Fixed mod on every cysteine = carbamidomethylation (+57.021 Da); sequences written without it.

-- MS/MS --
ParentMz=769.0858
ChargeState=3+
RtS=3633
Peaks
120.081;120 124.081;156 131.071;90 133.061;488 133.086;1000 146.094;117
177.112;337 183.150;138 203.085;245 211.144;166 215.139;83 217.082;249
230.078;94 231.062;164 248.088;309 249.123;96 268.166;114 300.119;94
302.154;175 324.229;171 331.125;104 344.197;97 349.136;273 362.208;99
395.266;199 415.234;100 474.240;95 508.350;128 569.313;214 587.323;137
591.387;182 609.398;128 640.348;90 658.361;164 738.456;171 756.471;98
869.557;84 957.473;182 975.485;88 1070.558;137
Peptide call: MAVATLASETLPLLALTFITDN - highly likely
Formula: C104H173N23O33S
Precursor error: +3.0 ppm
Cleavages seen: 9 of 21
Protein: Actin-related protein 2/3 complex subunit 1B (ARPC1B, O15143)
Measured neutral mass: 2304.236 Da
Peak assignments:
* 120.081 = imm F
* 133.061 = y1+
* 183.150 = internal LP-CO
* 203.085 = b2+
* 211.144 = internal LP
* 215.139 = internal TL
* 217.082 = internal SE
* 230.078 = y2-H2O+
* 231.062 = y2-NH3+
* 248.088 = y2+
* 249.123 = internal TF
* 302.154 = b3+
* 324.229 = internal LPL
* 331.125 = y3-H2O+
* 344.197 = internal LTF-H2O
* 349.136 = y3+
* 362.208 = internal LTF
* 395.266 = internal PLLA
* 474.240 = b5+
* 508.350 = internal PLLAL
* 569.313 = b6-H2O+
* 587.323 = b6+
* 609.398 = internal PLLALT
* 640.348 = b7-H2O+
* 658.361 = b7+
* 957.473 = b10-H2O+
* 975.485 = b10+
* 1070.558 = b11-H2O+

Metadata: Sample: Homo sapiens. For these spectra the fragmentation method was HCD.